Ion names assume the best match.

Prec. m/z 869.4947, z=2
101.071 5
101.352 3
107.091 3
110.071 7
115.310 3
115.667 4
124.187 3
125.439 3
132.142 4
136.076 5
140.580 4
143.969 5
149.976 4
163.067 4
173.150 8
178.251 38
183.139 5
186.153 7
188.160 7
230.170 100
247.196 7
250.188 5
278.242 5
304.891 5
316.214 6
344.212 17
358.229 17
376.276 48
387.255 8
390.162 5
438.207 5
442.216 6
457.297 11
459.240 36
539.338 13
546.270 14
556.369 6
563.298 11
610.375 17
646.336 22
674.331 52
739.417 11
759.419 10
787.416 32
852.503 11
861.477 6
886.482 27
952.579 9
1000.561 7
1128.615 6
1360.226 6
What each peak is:
m/z 376.276: y1
m/z 539.338: y2
m/z 610.375: y3
m/z 739.417: y4
m/z 852.503: y5
m/z 344.212: b1
m/z 459.240: b2
m/z 546.270: b3
m/z 674.331: b4
m/z 787.416: b5
m/z 886.482: b6
m/z 1128.615: b8
m/z 442.216: b2-NH3
m/z 316.214: a1
m/z 646.336: a4
m/z 759.419: a5
m/z 101.071: Imm-Q
m/z 136.076: Imm-Y
m/z 230.170: cleaved tag
Best hit: [TMT6plex]-NDSQLVIEAYK[TMT6plex]
Confidence: high, 99%
Runners-up: none close
Mods: a TMT 6/10/11-plex tag on the N-terminus and a TMT 6/10/11-plex tag on K11
Monoisotopic mass: 1736.9714 Da
Error: +2.0 ppm
Matched intensity: 66%
Bonds covered: 10 of 10
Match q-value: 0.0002
Organism: Homo sapiens
Stretches of unproven order: none

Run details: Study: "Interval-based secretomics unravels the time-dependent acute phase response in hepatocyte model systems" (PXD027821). Sample source (organism): Homo sapiens. Conditions of this sample: material: secretome (cell culture supernatant). Protease used: trypsin. Instrument | Q Exactive.